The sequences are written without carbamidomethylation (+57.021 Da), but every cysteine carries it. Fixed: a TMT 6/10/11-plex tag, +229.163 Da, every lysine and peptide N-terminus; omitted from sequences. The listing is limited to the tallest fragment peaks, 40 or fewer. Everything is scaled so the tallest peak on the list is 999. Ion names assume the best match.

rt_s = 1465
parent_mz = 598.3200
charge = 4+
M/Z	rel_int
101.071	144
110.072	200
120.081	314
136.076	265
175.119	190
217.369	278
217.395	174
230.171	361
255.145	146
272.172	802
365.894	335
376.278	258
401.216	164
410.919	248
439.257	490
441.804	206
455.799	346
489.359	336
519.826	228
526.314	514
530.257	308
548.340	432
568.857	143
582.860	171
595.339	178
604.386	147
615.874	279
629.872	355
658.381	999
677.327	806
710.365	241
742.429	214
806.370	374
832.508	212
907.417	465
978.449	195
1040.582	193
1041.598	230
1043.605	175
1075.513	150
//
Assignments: 175.119 [y1], 272.172 [y2], 401.216 [y3], 530.257 [y4], 677.327 [y5], 806.370 [y6], 907.417 [y7], 978.449 [y8], 1075.513 [y9], 455.799 [b4 2+], 519.826 [b5 2+], 548.340 [b6 2+], 365.894 [b6 3+], 629.872 [b7 2+], 658.381 [b8 2+], 439.257 [b8 3+], 742.429 [b10 2+], 255.145 [y2-NH3], 101.071 [imm Q], 110.072 [imm H], 120.081 [imm F], 136.076 [imm Y], 230.171 [tag ion]
Peptide candidates:
- KVSHQGYGPATEFEEPR 99%
Mods: only the fixed ones | Chemical formula: C101[13C]8H166N26[15N]2O32 | Monoisotopic mass: 2389.2432 Da | Cleavages seen: 13 of 16 | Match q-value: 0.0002 | Protein match: Alpha-2-macroglobulin receptor-associated protein (Lrpap1, Q99068) | Species: Rattus norvegicus | Precursor neutral mass: 2389.251 Da | Order not fixed by the main ion series: K1-H4

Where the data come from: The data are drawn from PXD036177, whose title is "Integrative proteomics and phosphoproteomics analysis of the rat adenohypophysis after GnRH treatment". Source organism: Rattus norvegicus. Recorded for this sample: material: adenohypophysis; multiplexed conditions: negative control and GnRH (gonadorelin) treated. The enzyme used for digestion was trypsin. The fragmentation method was HCD, and the measurements were made on Q Exactive HF.